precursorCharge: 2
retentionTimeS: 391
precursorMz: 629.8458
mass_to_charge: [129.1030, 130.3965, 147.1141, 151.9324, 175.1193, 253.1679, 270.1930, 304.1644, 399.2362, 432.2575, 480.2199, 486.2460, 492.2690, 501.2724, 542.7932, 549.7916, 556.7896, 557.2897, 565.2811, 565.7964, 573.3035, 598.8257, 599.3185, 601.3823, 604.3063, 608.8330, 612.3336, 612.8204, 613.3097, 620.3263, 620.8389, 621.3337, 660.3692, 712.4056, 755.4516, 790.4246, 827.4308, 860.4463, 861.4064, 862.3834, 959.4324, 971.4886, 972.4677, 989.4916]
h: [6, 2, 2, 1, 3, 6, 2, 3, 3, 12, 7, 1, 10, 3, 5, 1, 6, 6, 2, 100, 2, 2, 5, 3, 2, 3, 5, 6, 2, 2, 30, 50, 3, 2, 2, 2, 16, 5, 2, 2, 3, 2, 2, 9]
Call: LREAELDREK, near certain, 99%
Modifications: none | Formula: C52H91N17O19 | Monoisotopic mass: 1257.6677 Da | Matched intensity: 53% | Backbone bonds with an ion: 8 of 9 | Source protein: Nuclease SbcCD subunit C (DEACI_0396, A0A8S0VVR2) | Location: 319-328 | Protein's organism: Acididesulfobacillus acetoxydans | Precursor neutral mass: 1257.677 Da
Ion assignments: 129.1030 is y1-H2O; 147.1141 is y1; 253.1679 is b2-NH3; 270.1930 is b2; 399.2362 is b3; 432.2575 is y3; 486.2460 is y8-H2O^2+; 492.2690 is b8^2+; 556.7896 is b9^2+; 557.2897 is b9^2+ M+1; 573.3035 is y9^2+; 599.3185 is b5; 620.8389 is p-H2O^2+; 621.3337 is p-NH3^2+; 660.3692 is y5; 712.4056 is b6; 827.4308 is b7; 860.4463 is y7; 971.4886 is y8-H2O; 972.4677 is y8-NH3; 989.4916 is y8

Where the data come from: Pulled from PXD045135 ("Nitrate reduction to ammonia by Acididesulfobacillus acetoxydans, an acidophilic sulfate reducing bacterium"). Species sampled: Acididesulfobacillus acetoxydans. Sample conditions: strain: DSM 29876; material: cells; medium: anoxic basal medium with glycerol and yeast extract; time: mid-exponential phase; treatment: nitrate as electron acceptor (20 mM nitrate). The peptides come from proteins digested with trypsin. The spectra come from Orbitrap Exploris 480, and fragmentation was by HCD.